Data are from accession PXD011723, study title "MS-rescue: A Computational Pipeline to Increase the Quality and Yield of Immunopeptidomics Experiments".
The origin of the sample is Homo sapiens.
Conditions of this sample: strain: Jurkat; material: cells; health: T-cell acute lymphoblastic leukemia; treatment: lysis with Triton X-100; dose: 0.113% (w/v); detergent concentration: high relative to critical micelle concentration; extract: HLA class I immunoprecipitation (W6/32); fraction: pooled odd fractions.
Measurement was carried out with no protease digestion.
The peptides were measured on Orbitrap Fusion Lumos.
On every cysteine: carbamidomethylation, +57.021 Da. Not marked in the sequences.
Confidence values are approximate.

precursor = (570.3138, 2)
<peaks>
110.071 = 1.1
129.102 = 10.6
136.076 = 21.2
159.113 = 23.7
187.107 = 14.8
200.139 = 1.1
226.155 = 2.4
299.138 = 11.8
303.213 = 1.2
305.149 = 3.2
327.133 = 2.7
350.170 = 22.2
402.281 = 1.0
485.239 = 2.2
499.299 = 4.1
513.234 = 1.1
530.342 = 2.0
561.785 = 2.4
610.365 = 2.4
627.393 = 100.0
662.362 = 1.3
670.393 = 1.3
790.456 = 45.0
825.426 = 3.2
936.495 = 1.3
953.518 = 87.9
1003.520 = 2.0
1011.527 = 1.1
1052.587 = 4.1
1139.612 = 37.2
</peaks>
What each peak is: y1-H2O at 129.102; imm(Y) at 136.076; a2 at 159.113; b2 at 187.107; int YY-CO at 299.138; y2 at 303.213; int YY at 327.133; b3 at 350.170; y3 at 402.281; a4 at 485.239; b4 at 513.234; y4 at 530.342; y5-NH3 at 610.365; y5 at 627.393; y6 at 790.456; y7-NH3 at 936.495; y7 at 953.518; y8 at 1052.587; precursor at 1139.612
Assignment: SVYYPQVRK, probability 99%
Monoisotopic mass: 1138.6135 Da | Backbone bonds with an ion: 7 of 8 | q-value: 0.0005 | Protein: Protein furry homolog-like (FRYL, O94915) | Stretches of unproven order: R8-K9